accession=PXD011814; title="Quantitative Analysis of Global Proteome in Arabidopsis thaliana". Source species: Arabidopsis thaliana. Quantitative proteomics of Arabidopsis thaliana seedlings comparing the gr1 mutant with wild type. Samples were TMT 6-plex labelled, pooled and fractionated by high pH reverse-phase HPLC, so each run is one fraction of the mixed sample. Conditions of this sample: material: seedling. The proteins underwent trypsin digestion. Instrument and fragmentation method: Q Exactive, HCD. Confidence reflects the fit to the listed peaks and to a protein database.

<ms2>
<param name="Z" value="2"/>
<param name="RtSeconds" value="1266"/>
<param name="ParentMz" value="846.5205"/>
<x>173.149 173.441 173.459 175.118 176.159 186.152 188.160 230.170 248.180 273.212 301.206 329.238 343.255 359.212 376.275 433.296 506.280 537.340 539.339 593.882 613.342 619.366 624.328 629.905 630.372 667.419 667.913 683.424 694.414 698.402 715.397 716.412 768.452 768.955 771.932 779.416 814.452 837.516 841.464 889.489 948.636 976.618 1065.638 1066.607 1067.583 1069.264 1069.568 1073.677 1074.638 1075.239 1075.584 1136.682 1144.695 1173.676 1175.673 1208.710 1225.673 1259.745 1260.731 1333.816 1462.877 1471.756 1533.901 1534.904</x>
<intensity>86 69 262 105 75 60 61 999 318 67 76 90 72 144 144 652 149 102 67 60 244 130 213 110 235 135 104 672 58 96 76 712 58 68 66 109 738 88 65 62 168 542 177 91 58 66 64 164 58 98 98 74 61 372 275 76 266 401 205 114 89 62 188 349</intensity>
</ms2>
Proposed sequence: [TMT6plex]-EFLK[TMT6plex]PADGK[TMT6plex]
Estimated confidence: near certain
Modifications: a TMT 6/10/11-plex tag on the N-terminus, a TMT 6/10/11-plex tag on K4 and a TMT 6/10/11-plex tag on K9 | Chemical formula: C70[13C]12H133N14[15N]3O20 | Calculated mass: 1691.0226 Da | Cleavages seen: 8 of 8 | Stretches of unproven order: none
Peak annotations: 230.170 is tag ion, 359.212 is b1, 376.275 is y1, 433.296 is y2, 506.280 is b2, 537.340 is b5(2+), 593.882 is y7(2+), 619.366 is b3, 630.372 is b7(2+), 667.419 is y8(2+), 698.402 is y5-H2O, 716.412 is y5, 837.516 is prec-H2O(2+), 976.618 is b4, 1073.677 is b5, 1144.695 is b6, 1259.745 is b7, 1333.816 is y8